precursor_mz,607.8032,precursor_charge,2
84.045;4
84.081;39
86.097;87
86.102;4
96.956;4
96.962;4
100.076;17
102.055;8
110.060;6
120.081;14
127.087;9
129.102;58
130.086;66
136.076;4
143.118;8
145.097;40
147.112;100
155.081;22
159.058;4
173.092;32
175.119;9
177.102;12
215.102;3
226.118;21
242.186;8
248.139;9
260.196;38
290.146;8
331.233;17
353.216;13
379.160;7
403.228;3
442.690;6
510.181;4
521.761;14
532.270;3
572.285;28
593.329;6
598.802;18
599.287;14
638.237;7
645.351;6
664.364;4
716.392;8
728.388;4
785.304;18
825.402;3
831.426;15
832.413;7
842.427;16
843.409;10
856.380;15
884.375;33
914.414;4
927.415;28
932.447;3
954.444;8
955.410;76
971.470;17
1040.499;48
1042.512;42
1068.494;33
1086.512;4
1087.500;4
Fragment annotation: y1 +K (147.112), y2 +L (260.196), y3 +A (331.233), y6 +E[Cation:Na]FV (728.388), y7 +N (842.427), y8 +E (971.470), y9 +A (1042.512), y9²⁺ (521.761), b2 +TA (173.092), b6 (638.237), b7 +F (785.304), b8 +V (884.375), b9 +A (955.410), b10 +L (1068.494), y1-H2O (129.102), y1-NH3 (130.086), y2-H2O (242.186), y7-NH3 (825.402), y8-NH3 (954.444), b2-H2O (155.081), b3-H2O (226.118), a2 (145.097), a8 (856.380), a9 (927.415), a10 (1040.499), precursor-H2O²⁺ (598.802), precursor-NH3²⁺ (599.287), E-H2O immonium (84.045), K-NH3 immonium (84.081), L/I immonium (86.097), E immonium (102.055), F immonium (120.081)
ID: TAAENEFVALK plus a sodium ion in place of a proton (+21.982 Da), site not determined
Match confidence: high
Other candidates: none in contention
Taxon: Homo sapiens

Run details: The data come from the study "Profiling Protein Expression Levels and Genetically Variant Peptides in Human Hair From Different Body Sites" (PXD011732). Species of origin: Homo sapiens. Protein cleavage by trypsin. Acquisition: HCD on Q Exactive.